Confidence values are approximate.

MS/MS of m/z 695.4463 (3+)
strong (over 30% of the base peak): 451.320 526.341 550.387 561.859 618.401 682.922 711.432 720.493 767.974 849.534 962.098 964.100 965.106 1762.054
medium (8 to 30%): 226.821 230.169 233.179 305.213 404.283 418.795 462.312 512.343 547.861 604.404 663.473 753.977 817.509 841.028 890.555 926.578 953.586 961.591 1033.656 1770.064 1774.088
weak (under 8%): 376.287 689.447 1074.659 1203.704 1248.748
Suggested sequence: [TMTpro]-VK[TMTpro]SQAIEGLVK[TMTpro] - 99%
Modifications: a TMTpro tag on the N-terminus, a TMTpro tag on K2 and a TMTpro tag on K11; Elemental formula: C76[13C]21H169N17[15N]6O25; Share of listed intensity explained: 58%; Residues whose order the peaks leave open: none
Peak labels: intact tag at 305.213; a1 at 376.287; b1 at 404.283; b2^2 at 418.795; y1 at 451.320; b3^2 at 462.312; b4^2 at 526.341; y2 at 550.387; b5^2 at 561.859; b6^2 at 618.401; y3 at 663.473; b7^2 at 682.922; parent-H2O^3 at 689.447; b8^2 at 711.432; y4 at 720.493; b9^2 at 767.974; b10^2 at 817.509; y10^2 at 841.028; y5 at 849.534; y7 at 1033.656; y9 at 1248.748

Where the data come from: Proteins were subjected to digestion with trypsin. The spectra were recorded on Orbitrap Fusion Lumos.